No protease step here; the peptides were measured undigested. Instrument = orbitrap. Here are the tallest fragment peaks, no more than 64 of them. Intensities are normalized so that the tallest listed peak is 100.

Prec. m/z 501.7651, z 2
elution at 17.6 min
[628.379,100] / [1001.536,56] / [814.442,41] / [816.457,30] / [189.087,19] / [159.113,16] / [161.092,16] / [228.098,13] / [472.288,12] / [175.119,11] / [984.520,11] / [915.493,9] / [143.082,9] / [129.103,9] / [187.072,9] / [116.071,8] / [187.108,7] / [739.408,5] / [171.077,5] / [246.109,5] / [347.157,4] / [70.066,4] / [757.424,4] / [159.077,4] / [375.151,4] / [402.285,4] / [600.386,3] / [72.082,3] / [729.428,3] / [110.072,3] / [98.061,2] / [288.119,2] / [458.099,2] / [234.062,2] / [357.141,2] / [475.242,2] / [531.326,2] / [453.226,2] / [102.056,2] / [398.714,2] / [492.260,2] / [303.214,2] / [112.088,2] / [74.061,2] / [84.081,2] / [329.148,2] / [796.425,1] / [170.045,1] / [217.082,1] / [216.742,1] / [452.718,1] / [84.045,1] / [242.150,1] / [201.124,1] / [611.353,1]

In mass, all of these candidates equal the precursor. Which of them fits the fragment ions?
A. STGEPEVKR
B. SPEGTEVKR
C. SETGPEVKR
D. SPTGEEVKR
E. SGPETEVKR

Candidate A. Matches (b and y ions) = 11 for A, 5 for B, 8 for C, 5 for D and 5 for E.

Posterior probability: 0.99
Marked peaks:
  70.066 imm P
  72.082 imm V
  74.061 imm T
  84.045 imm E-H2O
  84.081 imm K-NH3
  102.056 imm E
  112.088 imm R-NH3
  159.077 int. TG
  161.092 a2
  171.077 b2-H2O
  175.119 y1
  187.072 int. GE
  189.087 b2
  228.098 b3-H2O
  246.109 b3
  288.119 int. TGE
  303.214 y2
  347.157 a4
  357.141 b4-H2O
  375.151 b4
  402.285 y3
  531.326 y4
  611.353 y5-NH3
  628.379 y5
  739.408 y6-H2O
  757.424 y6
  796.425 y7-H2O
  814.442 y7
  915.493 y8